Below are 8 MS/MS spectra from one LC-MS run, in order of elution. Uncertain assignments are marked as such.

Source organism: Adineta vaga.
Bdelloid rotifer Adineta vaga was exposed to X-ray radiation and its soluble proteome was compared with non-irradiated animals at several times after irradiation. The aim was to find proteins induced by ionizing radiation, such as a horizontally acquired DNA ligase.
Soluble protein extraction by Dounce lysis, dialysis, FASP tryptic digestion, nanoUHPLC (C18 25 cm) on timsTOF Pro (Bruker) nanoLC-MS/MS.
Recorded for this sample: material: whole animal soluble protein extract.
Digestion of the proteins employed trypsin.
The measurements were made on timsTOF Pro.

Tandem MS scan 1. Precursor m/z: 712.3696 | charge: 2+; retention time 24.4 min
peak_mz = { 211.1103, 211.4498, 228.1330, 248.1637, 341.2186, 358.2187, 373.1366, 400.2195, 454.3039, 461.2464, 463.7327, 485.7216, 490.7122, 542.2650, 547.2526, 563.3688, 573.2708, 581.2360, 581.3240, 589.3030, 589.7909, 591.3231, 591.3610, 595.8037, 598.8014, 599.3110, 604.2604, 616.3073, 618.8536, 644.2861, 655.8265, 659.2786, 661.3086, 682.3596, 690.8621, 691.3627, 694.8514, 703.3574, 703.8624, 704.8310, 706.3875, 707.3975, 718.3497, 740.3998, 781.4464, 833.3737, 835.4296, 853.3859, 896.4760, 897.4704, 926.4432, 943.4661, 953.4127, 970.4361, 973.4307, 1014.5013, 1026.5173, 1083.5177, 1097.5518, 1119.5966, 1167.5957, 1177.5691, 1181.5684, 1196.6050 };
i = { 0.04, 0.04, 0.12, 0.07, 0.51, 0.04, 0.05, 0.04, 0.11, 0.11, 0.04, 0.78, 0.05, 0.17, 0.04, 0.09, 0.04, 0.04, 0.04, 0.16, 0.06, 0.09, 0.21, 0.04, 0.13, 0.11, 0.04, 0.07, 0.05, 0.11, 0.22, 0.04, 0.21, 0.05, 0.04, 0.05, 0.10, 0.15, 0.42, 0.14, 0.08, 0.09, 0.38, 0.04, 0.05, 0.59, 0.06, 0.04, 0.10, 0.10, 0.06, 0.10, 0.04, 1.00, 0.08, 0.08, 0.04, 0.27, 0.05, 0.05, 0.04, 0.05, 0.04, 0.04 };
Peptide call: LNLIND[Methyl]EHATNR
Est. probability: 0.25
Next best: LNLINDE[Methyl]HATNR (confidence 0.15)
The fragments leave the site open.
Observed mass: 1422.725 Da
Fragment assignments, taking the likeliest candidate: y4 = 461.2464; y8 = 970.4361; y8^2 = 485.7216; y9 = 1083.5177; y9^2 = 542.2650; y10 = 1196.6050; y10^2 = 598.8014; y11^2 = 655.8265; b2 = 228.1330; b3 = 341.2186; b4 = 454.3039; y8-NH3 = 953.4127; b2-NH3 = 211.1103; b11-H2O^2 = 616.3073; parent-H2O^2 = 703.3574; parent-NH3^2 = 703.8624; ND[Methyl]E internal = 373.1366

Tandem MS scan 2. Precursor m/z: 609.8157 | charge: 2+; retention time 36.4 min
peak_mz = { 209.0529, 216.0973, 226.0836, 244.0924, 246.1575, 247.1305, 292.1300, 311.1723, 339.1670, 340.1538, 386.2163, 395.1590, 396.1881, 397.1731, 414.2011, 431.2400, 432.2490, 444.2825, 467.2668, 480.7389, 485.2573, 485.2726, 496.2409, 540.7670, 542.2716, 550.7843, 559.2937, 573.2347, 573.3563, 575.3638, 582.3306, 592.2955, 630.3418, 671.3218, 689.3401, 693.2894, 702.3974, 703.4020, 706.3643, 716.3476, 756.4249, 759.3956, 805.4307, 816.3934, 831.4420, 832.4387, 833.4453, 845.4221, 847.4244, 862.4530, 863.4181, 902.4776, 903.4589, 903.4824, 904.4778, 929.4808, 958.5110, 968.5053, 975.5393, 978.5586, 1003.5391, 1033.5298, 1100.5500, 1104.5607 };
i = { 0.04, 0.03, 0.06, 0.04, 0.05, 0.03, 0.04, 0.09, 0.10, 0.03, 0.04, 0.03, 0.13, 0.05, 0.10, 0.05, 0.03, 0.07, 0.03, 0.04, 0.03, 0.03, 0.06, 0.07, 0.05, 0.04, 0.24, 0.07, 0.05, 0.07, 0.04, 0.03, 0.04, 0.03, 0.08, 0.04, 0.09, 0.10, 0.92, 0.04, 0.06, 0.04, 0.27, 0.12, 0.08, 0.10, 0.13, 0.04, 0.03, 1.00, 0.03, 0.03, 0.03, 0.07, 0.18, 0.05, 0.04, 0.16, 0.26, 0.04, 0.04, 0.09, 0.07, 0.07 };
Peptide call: ENIGVFQNAAR
Est. probability: 0.75
Observed mass: 1217.617 Da
Fragment assignments: y2 = 246.1575; y4 = 431.2400; y5 = 559.2937; y6 = 706.3643; y7 = 805.4307; y8 = 862.4530; y9 = 975.5393; b2 = 244.0924; b4 = 414.2011; y5-NH3 = 542.2716; y6-NH3 = 689.3401; y8-NH3 = 845.4221; y9-NH3 = 958.5110; b2-H2O = 226.0836; b3-H2O = 339.1670; b3-NH3 = 340.1538; b4-H2O = 396.1881; b4-NH3 = 397.1731; b5-NH3 = 496.2409; a2 = 216.0973

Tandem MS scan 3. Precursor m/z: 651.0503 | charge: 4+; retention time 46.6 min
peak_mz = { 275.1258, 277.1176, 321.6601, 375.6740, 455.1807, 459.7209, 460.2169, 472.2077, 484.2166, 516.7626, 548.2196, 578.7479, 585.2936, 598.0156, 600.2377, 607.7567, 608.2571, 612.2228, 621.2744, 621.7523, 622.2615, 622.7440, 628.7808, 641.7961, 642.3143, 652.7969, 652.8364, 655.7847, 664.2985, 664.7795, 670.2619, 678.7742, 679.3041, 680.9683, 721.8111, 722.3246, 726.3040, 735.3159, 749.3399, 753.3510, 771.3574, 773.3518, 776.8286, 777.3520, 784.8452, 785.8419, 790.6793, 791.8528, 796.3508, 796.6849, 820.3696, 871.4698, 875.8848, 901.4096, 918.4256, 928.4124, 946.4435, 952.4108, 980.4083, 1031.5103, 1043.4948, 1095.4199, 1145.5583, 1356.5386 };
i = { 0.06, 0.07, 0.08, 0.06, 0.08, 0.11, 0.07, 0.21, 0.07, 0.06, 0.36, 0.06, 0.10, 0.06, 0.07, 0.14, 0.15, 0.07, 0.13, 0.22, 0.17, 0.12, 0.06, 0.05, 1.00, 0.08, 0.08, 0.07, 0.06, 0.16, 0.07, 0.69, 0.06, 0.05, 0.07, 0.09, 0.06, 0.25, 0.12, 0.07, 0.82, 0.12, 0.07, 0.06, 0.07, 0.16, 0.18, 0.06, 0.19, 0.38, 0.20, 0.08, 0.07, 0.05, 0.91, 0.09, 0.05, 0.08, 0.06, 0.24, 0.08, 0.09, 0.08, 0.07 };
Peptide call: none found
Observed mass: 2600.172 Da

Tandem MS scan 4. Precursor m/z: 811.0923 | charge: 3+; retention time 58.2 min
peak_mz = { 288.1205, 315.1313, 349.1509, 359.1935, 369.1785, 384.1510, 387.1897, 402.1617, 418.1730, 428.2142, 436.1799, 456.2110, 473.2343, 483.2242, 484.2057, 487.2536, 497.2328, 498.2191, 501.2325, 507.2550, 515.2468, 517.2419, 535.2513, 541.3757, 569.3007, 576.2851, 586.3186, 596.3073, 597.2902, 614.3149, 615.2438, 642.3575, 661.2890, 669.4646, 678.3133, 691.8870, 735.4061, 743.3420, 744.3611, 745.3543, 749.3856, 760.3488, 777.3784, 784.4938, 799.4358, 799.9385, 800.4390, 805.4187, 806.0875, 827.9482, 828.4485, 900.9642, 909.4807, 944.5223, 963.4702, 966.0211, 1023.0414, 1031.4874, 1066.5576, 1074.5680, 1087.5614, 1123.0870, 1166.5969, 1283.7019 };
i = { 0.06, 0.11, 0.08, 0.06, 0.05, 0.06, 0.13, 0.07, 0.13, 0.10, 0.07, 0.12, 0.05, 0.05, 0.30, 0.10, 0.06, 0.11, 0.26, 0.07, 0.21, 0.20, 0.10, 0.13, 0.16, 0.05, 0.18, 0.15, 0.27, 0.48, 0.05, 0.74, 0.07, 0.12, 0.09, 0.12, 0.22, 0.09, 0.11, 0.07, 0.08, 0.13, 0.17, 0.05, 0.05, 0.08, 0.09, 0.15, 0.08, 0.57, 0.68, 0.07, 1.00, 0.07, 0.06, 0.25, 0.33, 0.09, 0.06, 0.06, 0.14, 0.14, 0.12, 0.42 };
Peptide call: VSAENLYGQSVPLEC[Carbamidomethyl]DKPIIAK
Est. probability: 0.75
Observed mass: 2430.255 Da
Fragment assignments: y5 = 541.3757; y6 = 669.4646; y7 = 784.4938; y8 = 944.5223; y11 = 1283.7019; y11^2 = 642.3575; y12^2 = 691.8870; y13^2 = 735.4061; y14^2 = 799.4358; y15^2 = 827.9482; y16^2 = 909.4807; y17^2 = 966.0211; y18^2 = 1023.0414; y19^2 = 1087.5614; y20^2 = 1123.0870; y21^2 = 1166.5969; b4 = 387.1897; b5 = 501.2325; b6 = 614.3149; b7 = 777.3784; y16-NH3^2 = 900.9642; b4-H2O = 369.1785; b5-H2O = 483.2242; b5-NH3 = 484.2057; b6-H2O = 596.3073; b6-NH3 = 597.2902; b7-NH3 = 760.3488; b10-H2O = 1031.4874; a4 = 359.1935; a5 = 473.2343; a6 = 586.3186; a7 = 749.3856; parent-NH3^3 = 805.4187; SAE internal = 288.1205; AEN internal = 315.1313; YGQ internal = 349.1509; SAEN internal = 402.1617; AENL internal = 428.2142; YGQS internal = 436.1799; PLEC[Carbamidomethyl]D internal = 615.2438; PLEC[Carbamidomethyl]DK internal = 743.3420; y14^2 M+1 = 799.9385; y14^2 M+2 = 800.4390; y15^2 M+1 = 828.4485

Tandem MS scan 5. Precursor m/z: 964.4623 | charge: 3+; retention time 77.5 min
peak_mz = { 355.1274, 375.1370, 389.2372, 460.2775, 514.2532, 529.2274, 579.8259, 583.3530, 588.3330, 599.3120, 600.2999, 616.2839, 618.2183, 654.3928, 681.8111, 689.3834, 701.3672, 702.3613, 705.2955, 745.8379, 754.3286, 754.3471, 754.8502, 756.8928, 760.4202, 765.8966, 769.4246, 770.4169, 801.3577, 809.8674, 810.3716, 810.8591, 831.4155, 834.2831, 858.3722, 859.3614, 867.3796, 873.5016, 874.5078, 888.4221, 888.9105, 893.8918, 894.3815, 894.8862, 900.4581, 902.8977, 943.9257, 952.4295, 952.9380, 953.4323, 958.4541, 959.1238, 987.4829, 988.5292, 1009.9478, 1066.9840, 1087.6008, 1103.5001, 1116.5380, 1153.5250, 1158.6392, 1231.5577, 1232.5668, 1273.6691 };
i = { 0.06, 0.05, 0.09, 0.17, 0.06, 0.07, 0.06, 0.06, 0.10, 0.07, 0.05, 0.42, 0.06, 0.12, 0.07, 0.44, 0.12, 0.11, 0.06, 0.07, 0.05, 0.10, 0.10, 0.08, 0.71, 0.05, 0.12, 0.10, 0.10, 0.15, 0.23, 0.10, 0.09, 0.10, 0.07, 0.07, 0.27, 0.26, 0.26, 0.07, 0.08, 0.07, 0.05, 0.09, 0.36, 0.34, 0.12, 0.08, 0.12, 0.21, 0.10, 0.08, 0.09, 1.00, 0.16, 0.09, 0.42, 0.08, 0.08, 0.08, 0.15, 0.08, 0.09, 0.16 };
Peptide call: AVIK[Carbamidomethyl]NADMSEDMQQDAVDIATQALEK
Est. probability: 0.70
Observed mass: 2890.365 Da
Fragment assignments: y3 = 389.2372; y4 = 460.2775; y5 = 588.3330; y6 = 689.3834; y7 = 760.4202; y8 = 873.5016; y9 = 988.5292; y10 = 1087.6008; y11 = 1158.6392; y11^2 = 579.8259; y12 = 1273.6691; y13^2 = 701.3672; y16^2 = 888.4221; y17^2 = 952.9380; b5 = 583.3530; b6 = 654.3928; b7 = 769.4246; b8 = 900.4581; b9 = 987.4829; b10 = 1116.5380; b11 = 1231.5577; b11^2 = 616.2839; b12^2 = 681.8111; b13^2 = 745.8379; b14^2 = 809.8674; b15^2 = 867.3796; b16^2 = 902.8977; b17^2 = 952.4295; b18^2 = 1009.9478; y14-NH3^2 = 756.8928; b14-NH3^2 = 801.3577; b15-H2O^2 = 858.3722; b16-H2O^2 = 893.8918; b16-NH3^2 = 894.3815; b17-NH3^2 = 943.9257; parent-H2O^3 = 958.4541; b14^2 M+1 = 810.3716; y8 M+1 = 874.5078; b16-NH3^2 M+1 = 894.8862; y17^2 M+1 = 953.4323; b11 M+1 = 1232.5668

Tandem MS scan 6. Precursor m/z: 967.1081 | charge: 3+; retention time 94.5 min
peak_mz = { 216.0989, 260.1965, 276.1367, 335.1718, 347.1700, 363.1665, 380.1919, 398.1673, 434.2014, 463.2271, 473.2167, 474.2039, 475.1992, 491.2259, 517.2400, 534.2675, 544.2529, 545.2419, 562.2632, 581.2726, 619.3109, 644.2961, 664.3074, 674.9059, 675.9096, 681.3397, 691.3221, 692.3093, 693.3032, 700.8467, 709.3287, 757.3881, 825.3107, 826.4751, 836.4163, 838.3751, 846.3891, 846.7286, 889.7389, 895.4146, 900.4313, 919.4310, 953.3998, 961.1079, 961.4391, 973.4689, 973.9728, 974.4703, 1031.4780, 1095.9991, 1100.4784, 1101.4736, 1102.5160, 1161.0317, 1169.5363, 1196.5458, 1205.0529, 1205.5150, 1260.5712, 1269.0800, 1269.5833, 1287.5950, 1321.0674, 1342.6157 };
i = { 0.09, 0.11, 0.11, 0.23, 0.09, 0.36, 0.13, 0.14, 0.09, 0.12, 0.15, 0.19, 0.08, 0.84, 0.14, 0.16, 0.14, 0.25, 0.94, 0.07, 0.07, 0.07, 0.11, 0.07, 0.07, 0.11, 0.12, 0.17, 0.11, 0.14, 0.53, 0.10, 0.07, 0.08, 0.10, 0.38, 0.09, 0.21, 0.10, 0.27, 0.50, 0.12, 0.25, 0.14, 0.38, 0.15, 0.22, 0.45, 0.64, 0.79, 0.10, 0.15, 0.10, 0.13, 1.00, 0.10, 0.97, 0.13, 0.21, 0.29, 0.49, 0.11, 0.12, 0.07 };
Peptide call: none found
Observed mass: 2898.302 Da

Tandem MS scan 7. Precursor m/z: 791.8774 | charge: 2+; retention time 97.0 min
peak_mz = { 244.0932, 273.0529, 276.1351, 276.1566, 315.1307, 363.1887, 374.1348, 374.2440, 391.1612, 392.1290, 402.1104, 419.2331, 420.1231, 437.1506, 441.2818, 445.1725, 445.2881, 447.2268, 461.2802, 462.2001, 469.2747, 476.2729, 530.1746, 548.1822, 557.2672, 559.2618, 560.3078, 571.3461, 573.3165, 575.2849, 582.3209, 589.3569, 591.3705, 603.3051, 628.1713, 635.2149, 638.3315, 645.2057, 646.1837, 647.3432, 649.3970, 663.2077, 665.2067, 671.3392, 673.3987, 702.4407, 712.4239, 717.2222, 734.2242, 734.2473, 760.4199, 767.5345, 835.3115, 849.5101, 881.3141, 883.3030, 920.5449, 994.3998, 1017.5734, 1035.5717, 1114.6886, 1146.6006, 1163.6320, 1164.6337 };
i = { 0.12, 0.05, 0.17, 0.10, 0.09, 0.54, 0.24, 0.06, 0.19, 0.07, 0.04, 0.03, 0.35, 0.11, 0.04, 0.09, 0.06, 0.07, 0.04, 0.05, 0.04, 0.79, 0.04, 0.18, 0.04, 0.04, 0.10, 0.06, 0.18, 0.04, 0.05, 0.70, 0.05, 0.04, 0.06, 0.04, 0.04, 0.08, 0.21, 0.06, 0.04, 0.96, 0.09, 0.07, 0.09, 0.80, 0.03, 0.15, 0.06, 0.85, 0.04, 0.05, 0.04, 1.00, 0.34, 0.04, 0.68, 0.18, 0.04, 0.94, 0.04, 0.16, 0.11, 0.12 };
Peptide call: C[Pyro-carbamidomethyl]EFQDAFLLISEK
Est. probability: 0.75
Observed mass: 1581.740 Da
Fragment assignments: y2 = 276.1566; y3 = 363.1887; y4 = 476.2729; y5 = 589.3569; y6 = 702.4407; y7 = 849.5101; y8 = 920.5449; y9 = 1035.5717; y10 = 1163.6320; y10^2 = 582.3209; b2 = 273.0529; b3 = 420.1231; b4 = 548.1822; b5 = 663.2077; b6 = 734.2473; b7 = 881.3141; b8 = 994.3998; y5-H2O = 571.3461; y9-H2O = 1017.5734; y10-NH3 = 1146.6006; y10-H2O^2 = 573.3165; y11-NH3^2 = 647.3432; b3-H2O = 402.1104; b4-H2O = 530.1746; b5-NH3 = 646.1837; b6-NH3 = 717.2222; a3 = 392.1290; a5 = 635.2149; QD internal = 244.0932; FQ internal = 276.1351; QDA internal = 315.1307; FLL internal = 374.2440; FQD internal = 391.1612; DAFL internal = 447.2268; FQDA internal = 462.2001; y10 M+1 = 1164.6337

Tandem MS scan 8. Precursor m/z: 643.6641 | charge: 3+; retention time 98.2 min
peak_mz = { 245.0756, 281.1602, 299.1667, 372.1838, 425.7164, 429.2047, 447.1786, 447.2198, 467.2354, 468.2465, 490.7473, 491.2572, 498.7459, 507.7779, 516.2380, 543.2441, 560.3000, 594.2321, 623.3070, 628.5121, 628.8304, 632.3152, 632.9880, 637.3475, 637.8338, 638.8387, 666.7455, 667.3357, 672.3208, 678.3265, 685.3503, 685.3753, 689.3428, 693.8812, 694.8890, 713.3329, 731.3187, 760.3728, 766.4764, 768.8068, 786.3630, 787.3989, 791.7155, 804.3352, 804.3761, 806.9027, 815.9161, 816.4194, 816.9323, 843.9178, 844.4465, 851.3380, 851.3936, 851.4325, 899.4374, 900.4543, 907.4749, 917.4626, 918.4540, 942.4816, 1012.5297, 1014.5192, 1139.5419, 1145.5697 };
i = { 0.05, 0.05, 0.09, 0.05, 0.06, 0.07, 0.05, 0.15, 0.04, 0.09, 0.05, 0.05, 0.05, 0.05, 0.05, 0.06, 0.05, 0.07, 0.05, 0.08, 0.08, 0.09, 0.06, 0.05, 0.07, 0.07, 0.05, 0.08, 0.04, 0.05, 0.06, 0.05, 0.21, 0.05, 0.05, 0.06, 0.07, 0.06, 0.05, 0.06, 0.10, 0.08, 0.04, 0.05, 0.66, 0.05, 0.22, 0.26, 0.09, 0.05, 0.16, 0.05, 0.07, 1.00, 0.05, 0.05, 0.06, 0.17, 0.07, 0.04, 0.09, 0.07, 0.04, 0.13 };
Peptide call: NLADEIKDLIDQ[Deamidated]LGEGGK
Est. probability: 0.99
Formula: C82H137N21O32
Calculated monoisotopic mass: 1927.9739 Da
Observed mass: 1927.970 Da
Order not shown by the fragments: N1-L2, D4-E5, G14-K18
Fragment assignments: y5 = 447.2198; y6 = 560.3000; y7 = 689.3428; y8 = 804.3761; y9 = 917.4626; y11 = 1145.5697; y12^2 = 637.3475; y13^2 = 693.8812; y15^2 = 815.9161; y16^2 = 851.4325; b3 = 299.1667; b5 = 543.2441; b8 = 899.4374; b9 = 1012.5297; b12^2 = 685.3503; y4-H2O = 372.1838; y5-H2O = 429.2047; y7-NH3 = 672.3208; y8-H2O = 786.3630; y12-NH3^2 = 628.8304; y13-NH3^2 = 685.3753; y15-H2O^2 = 806.9027; b3-H2O = 281.1602; DE internal = 245.0756; y15^2 M+1 = 816.4194